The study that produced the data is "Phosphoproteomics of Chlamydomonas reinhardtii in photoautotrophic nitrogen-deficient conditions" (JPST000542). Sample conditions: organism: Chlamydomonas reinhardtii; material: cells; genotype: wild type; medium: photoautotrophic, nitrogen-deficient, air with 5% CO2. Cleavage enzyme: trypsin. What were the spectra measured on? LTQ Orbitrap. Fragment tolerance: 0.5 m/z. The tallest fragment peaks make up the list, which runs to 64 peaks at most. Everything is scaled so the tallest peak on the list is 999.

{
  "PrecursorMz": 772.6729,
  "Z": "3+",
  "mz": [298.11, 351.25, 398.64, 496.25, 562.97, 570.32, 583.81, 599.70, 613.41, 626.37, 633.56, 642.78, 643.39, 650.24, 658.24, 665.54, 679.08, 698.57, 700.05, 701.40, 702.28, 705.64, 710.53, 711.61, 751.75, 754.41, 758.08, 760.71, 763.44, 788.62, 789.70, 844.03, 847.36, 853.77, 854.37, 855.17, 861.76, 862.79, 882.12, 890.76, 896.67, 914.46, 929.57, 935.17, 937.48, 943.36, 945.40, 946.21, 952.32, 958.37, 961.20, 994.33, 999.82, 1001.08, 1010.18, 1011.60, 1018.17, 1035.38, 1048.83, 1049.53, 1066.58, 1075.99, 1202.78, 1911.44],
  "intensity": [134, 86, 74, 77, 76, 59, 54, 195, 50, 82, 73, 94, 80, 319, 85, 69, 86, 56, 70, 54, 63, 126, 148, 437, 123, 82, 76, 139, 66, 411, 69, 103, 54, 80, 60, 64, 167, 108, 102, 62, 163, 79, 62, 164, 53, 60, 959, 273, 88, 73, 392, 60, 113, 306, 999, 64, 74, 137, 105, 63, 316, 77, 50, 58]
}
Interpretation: [Acetyl]-AALES[Phospho]FLYTSESVNEGHPDK
How sure: 98%
Could also be: none in contention
Formula: C98H147N24O39P; Error: -1.1 ppm; Share of listed intensity explained: 60%; Backbone bonds with an ion: 9 of 19; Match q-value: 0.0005; Measured neutral mass: 2314.997 Da; Order taken from the database: A1-A2, S5-F6, S10-V13, N14-E15, G16-K20
Assigned peaks: 1010.18: y17^2; 945.40: y16^2; 711.61: b12^2 or y18^3; 788.62: y14^2; 961.20: y17-H3PO4^2; 650.24: y12^2; 1066.58: y18^2; 1001.08: y17-H2O^2; 599.70: y11^2; 861.76: y15^2 or b16-H3PO4^2; 896.67: y16-H3PO4^2; 760.71: b13^2; 298.11: b3; 705.64: y18-H2O^3 or y18-NH3^3; 751.75: b13-H2O^2; 882.12: b15^2; 643.39: b6-H3PO4; 398.64: y7^2; 854.37: b7